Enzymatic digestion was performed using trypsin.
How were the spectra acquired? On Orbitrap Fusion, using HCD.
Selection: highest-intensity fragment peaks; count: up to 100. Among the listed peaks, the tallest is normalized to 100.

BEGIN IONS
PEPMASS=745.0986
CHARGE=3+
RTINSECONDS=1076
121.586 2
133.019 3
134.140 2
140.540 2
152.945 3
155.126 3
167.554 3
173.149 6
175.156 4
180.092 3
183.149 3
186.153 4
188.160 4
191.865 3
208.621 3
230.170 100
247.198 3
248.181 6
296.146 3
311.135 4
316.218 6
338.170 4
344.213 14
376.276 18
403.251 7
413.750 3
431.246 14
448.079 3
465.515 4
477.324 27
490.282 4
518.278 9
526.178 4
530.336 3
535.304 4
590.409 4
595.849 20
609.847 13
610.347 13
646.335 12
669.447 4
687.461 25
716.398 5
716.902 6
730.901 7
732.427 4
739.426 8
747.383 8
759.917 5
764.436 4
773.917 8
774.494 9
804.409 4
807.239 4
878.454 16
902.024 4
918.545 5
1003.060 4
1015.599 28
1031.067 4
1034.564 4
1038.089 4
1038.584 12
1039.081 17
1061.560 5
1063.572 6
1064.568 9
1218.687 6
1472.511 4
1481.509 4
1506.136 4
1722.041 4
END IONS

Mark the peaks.
230.170 whole tag, 1015.599 y8, 477.324 y2, 687.461 y4, 376.276 y1, 431.246 b2, 344.213 b1, 610.347 b8++ M+1, 609.847 b8++, 646.335 b4, 518.278 b3, 774.494 y5, 747.383 b5, 773.917 b12++, 739.426 p-NH3+++, 403.251 a2, 316.218 a1, 1218.687 b8, 918.545 y7, 804.409 b6, 902.024 y14++, 490.282 a3, 669.447 y4-H2O, 590.409 y3

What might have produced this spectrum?
[TMT6plex]-NSSQTGGK[TMT6plex]PGSSPITK[TMT6plex], firm

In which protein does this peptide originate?
Mediator of RNA polymerase II transcription subunit 1 (Med1, D3ZRN2), residues 1147 to 1162.

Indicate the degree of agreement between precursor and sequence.
The calculated value is m/z 745.0967, and the resulting error is +2.6 ppm.

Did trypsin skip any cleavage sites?
No site was missed.

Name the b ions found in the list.
b1, b2, b3, b4, b5, b6, b8 and b12.